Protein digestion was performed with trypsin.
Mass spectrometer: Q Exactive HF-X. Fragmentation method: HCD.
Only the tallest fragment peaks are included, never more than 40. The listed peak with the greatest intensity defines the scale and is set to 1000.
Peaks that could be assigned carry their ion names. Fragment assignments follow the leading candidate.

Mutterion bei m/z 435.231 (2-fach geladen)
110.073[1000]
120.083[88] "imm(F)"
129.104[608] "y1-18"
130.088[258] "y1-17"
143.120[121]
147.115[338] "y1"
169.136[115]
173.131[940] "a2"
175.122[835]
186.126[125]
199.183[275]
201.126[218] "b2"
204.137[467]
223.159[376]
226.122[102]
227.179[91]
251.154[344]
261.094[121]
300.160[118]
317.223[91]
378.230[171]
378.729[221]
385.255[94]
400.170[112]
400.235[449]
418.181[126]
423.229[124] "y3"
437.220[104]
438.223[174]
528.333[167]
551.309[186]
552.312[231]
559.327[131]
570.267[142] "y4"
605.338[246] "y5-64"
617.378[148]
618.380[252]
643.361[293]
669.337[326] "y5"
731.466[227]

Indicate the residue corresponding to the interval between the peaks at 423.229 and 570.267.
The residue matching the gap of 147.038 is methionine (M) with oxidation, residue mass 147.035.

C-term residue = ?
K, lysine.

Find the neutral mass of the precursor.
The neutral mass is 868.447 Da, from (m/z − 1.00728) × 2.

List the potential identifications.
- SLVM(ox)FEK (98%)

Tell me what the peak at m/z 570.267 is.
Peak at m/z 570.267, assigned y4: the last 4 residues (MFEK), charge 1+.

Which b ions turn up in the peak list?
b2.